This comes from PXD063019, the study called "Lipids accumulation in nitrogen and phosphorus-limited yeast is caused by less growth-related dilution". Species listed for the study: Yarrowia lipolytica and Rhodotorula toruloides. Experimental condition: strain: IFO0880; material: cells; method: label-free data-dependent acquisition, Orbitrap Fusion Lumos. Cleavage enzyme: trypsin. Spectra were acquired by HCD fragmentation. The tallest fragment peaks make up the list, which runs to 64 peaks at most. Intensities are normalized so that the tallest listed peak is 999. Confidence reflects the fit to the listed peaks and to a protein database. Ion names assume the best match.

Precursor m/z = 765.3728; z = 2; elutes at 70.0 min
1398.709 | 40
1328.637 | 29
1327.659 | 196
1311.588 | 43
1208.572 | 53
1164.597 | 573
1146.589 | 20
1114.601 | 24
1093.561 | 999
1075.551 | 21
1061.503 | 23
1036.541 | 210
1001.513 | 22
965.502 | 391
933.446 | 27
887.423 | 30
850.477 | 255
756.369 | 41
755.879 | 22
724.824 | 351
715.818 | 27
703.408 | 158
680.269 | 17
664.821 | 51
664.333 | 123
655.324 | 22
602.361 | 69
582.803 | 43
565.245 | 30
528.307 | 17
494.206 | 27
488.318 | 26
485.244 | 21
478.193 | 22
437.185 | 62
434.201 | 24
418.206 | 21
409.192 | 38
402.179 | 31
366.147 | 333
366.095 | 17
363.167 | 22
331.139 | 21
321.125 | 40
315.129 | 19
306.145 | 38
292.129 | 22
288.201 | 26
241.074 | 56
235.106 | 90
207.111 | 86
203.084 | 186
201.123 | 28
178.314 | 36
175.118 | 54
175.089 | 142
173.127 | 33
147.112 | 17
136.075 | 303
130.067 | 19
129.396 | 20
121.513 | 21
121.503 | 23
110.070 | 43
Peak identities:
ion	m/z
y10	1093.561
y11	1164.597
y8	965.502
b3	366.147
imm Y	136.075
y7	850.477
y9	1036.541
y12	1327.659
b2	203.084
y6	703.408
a2	175.089
y12(2+)	664.333
int AY	235.106
int AY-CO	207.111
y5	602.361
b4	437.185
y1	175.118
y11(2+)	582.803
precursor-H2O(2+)	756.369
y13	1398.709
int AYA	306.145
a4	409.192
int SL-CO	173.127
b6	565.245
int SL	201.123
b5	494.206
y2	288.201
y4	488.318
y12-H2O(2+)	655.324
int FTN	363.167
int DFTN	478.193
int YAG	292.129
y10-H2O	1075.551
y11-H2O	1146.589
int AGAD	315.129
b7	680.269
Suggested sequence: MAYAGADFTNSLLR
ID confidence: 99%
Chemical formula: C67H104N18O21S
Theoretical neutral mass: 1528.7344 Da
Precursor error: -2.2 ppm
Cleavages seen: 12 of 13
Order taken from the database: S11-L12